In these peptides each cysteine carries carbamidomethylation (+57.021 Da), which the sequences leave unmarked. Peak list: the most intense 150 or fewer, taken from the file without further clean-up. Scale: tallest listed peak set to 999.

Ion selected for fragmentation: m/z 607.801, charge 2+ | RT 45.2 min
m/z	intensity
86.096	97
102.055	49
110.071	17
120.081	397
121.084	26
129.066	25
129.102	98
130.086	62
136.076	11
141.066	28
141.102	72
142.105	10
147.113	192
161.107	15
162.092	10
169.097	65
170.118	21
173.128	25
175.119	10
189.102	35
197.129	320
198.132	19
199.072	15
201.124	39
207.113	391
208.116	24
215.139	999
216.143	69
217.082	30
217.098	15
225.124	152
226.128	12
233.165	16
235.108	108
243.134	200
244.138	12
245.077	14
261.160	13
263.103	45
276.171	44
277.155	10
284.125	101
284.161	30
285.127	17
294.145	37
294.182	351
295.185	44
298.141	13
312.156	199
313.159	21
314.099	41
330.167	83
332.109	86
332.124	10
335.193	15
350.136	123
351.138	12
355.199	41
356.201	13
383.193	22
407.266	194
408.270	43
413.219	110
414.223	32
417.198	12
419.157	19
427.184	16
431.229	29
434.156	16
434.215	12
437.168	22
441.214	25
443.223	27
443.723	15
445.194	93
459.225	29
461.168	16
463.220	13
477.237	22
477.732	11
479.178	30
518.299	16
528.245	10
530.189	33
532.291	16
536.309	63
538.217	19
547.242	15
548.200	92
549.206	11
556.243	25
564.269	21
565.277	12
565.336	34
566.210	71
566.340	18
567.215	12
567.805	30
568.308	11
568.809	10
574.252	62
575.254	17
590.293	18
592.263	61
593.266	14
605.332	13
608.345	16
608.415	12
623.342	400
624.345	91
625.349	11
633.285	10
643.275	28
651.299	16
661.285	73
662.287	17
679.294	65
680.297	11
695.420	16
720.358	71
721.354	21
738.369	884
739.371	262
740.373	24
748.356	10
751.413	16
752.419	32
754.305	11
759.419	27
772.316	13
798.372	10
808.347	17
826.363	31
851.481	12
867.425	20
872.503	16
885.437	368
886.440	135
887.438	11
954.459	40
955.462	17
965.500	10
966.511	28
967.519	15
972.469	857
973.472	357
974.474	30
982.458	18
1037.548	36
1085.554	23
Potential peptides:
#1 ELSFDSELFK (prob. 0.99)
Modifications: none
Chemical formula: C56H83N11O19
Matched intensity: 81%
Cleavages seen: 9 of 9
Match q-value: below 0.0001
Neutral mass: 1213.587 Da
Order not fixed by the main ion series: none
Assigned peaks:
ion	m/z
y1	147.11
y2	294.18
y3	407.27
y4	536.31
y5	623.34
y6	738.37
y7	885.44
y7++	443.22
y8	972.47
y9	1085.55
b2	243.13
b3	330.17
b4	477.24
b5	592.26
b6	679.29
y1-H2O	129.10
y1-NH3	130.09
y2-H2O	276.17
y2-NH3	277.16
y4-H2O	518.30
y5-H2O	605.33
y6-H2O	720.36
y7-H2O	867.43
y7-H2O++	434.22
y8-H2O	954.46
y8-H2O++	477.73
b2-H2O	225.12
b3-H2O	312.16
b4-H2O	459.23
b5-H2O	574.25
b6-H2O	661.29
a1	102.06
a2	215.14
a5	564.27
a6	651.30
int(LS-CO)	173.13
int(SE-H2O)	199.07
int(LS)	201.12
int(SF-CO)	207.11
int(SE)	217.08
int(SF-H2O)	217.10
int(LF-CO)	233.17
int(SF)	235.11
int(LF)	261.16
int(FD)	263.10
int(DSE-H2O)	314.10
int(DSE)	332.11
int(SFD-H2O)	332.12
int(SFD)	350.14
int(SFDS)	437.17
int(DSEL)	445.19
int(LSFD)	463.22
int(FDSE)	479.18
immonium L/I	86.10
immonium F	120.08
immonium F isotope	121.08
int(SF-CO) isotope	208.12
a2 isotope	216.14
b2-H2O isotope	226.13
b2 isotope	244.14
y2 isotope	295.19
b3-H2O isotope	313.16
int(SFD) isotope	351.14
y3 isotope	408.27
y7++ isotope	443.72
a5 isotope	565.28
b5-H2O isotope	575.25
b5 isotope	593.27
y5 isotope	624.35
y5 2nd isotope	625.35
b6-H2O isotope	662.29
b6 isotope	680.30
y6 isotope	739.37
y6 2nd isotope	740.37
y7 isotope	886.44
y7 2nd isotope	887.44
y8-H2O isotope	955.46
y8 isotope	973.47
y8 2nd isotope	974.47

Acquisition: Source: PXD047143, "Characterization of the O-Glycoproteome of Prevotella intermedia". Species sampled: Prevotella intermedia ATCC 25611 = DSM 20706. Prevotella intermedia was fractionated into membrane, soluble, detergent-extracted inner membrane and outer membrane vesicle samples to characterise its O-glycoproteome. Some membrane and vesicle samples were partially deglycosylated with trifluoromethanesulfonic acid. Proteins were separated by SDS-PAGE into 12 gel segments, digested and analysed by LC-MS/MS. Conditions of this sample: strain: ATCC 25611. Protein digestion was performed with trypsin. Instrument: Orbitrap Fusion Lumos.